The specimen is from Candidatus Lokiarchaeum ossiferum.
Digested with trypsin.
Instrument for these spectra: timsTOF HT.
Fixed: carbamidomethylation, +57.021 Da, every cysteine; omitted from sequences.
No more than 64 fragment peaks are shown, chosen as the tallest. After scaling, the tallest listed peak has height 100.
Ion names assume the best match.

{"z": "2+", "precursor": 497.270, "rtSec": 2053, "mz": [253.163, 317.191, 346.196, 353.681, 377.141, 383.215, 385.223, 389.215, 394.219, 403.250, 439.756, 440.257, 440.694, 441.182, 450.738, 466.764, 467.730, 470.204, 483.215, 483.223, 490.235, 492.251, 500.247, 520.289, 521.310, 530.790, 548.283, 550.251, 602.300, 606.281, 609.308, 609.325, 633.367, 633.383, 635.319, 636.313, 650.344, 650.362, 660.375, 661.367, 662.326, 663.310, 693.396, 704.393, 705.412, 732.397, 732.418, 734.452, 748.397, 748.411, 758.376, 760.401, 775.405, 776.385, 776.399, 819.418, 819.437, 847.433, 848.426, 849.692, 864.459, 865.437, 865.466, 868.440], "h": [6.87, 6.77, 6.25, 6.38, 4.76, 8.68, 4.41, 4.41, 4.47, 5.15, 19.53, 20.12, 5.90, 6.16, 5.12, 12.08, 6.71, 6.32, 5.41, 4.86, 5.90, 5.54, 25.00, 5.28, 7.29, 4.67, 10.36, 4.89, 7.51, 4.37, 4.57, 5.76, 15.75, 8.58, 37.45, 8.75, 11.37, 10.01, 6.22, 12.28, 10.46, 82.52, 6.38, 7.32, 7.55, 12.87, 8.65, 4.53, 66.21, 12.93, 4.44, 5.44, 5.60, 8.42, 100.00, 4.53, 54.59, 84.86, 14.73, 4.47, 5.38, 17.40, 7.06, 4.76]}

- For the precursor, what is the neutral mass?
  Neutral mass: 992.525 Da; formula: (m/z − 1.00728) × 2.

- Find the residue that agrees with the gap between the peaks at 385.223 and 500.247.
  It works out to 115.024, which fits aspartate (D) (residue mass 115.027).

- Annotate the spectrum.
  [(609.325, "y5"), (383.215, "y6 2+ +R"), (439.756, "y7 2+ +I"), (385.223, "b3 +DIR"), (500.247, "b4 +D"), (663.310, "b5 +Y"), (776.399, "b6 +L"), (847.433, "b7 +A"), (748.397, "y6-NH3"), (483.223, "b4-NH3"), (758.376, "b6-H2O"), (635.319, "a5"), (819.437, "a7"), (548.283, "IRDY internal"), (440.257, "y7 2+ 13C")]

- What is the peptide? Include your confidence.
  DIRDYLAK
Estimated probability: 99%

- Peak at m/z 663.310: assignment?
  m/z 663.310 is due to b5, that is, the first 5 residues (DIRDY), charge 1+.